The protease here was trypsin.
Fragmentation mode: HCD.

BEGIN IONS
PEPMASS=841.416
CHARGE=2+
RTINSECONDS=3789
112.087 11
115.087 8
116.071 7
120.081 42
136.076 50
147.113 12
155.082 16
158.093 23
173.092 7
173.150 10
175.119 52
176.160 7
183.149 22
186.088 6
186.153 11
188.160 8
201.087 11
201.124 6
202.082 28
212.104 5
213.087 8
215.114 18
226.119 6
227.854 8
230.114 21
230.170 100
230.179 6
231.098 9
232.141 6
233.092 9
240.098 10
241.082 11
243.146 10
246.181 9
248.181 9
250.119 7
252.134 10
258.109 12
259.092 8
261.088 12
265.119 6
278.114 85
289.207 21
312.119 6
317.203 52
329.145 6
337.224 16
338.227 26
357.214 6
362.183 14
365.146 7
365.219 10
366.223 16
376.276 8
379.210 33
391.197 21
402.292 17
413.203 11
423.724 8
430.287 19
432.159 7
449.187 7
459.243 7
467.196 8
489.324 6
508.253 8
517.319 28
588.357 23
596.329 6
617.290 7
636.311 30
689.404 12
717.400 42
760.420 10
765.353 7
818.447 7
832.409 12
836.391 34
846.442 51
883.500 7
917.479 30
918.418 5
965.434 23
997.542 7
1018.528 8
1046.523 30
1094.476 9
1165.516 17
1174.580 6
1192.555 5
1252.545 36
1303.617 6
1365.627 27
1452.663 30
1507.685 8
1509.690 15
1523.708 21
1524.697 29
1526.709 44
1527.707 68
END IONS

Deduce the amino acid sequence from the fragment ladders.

The precursor m/z of 841.416 at charge 2+ translates to a neutral mass of 1680.817 Da.

y series, C-terminal end first, starting from the mass of water plus a proton (19.018):
y1 175.119: +156.101 = R
y2 232.141: +57.022 = G
y3 379.210: +147.069 = F
y4 508.253: +129.043 = E
y5 636.311: +128.058 = Q
y6 765.353: +129.042 = E
y7 836.391: +71.038 = A
y8 965.434: +129.043 = E
y9 1094.476: +129.042 = E
y10 1165.516: +71.040 = A
y11 1252.545: +87.029 = S
y12 1365.627: +113.082 = L/I
Remaining mass between the last y ion and MH+: 316.20 = S with the terminal +229.16

b series, read from the N-terminus, beginning at a proton (1.007):
b1 317.203: +316.196 = S with the terminal +229.16
b2 430.287: +113.084 = L/I
b3 517.319: +87.032 = S
b4 588.357: +71.038 = A
b5 717.400: +129.043 = E
b6 846.442: +129.042 = E
b7 917.479: +71.037 = A
b8 1046.523: +129.044 = E
b9 1174.580: +128.057 = Q
b10 1303.617: +129.037 = E
Remainder from the last b ion to MH+ minus water: 360.20 = a stretch that the mass alone does not identify

The match is (+229.16)-SLSAEEAEQEFGR (calculated mass 1680.816 Da). The masses do not tell L from I, so that choice is not read from the ladders.

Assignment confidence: firm, 99%
Ions assigned: 230.17: whole tag | 175.12: y1 | 317.20: b1 | 846.44: b6 | 120.08: immonium F | 717.40: b5 | 1252.55: y11 | 836.39: y7 | 379.21: y3 | 636.31: y5 | 1046.52: b8 | 917.48: b7 | 517.32: b3 | 1365.63: y12 | 158.09: y1-NH3 | 965.43: y8 | 588.36: b4 | 230.11: internal EQ-CO | 289.21: a1 | 430.29: b2 | 215.11: y2-NH3 | 1165.52: y10 | 402.29: a2 | 362.18: y3-NH3 | 258.11: internal EQ | 832.41: precursor-H2O 2+ | 689.40: a5 | 112.09: immonium R-NH3 | 241.08: internal EE-H2O | 201.09: internal AE | 240.10: internal EQ-H2O | 231.10: internal EE-CO | 1094.48: y9 | 1018.53: a8 | 259.09: internal EE | 508.25: y4 | 173.09: internal AE-CO | 765.35: y6 | 818.45: a6 | 1174.58: b9 | 1303.62: b10 | 489.32: a3 | 232.14: y2 | 329.15: internal AEQ | 201.12: internal LS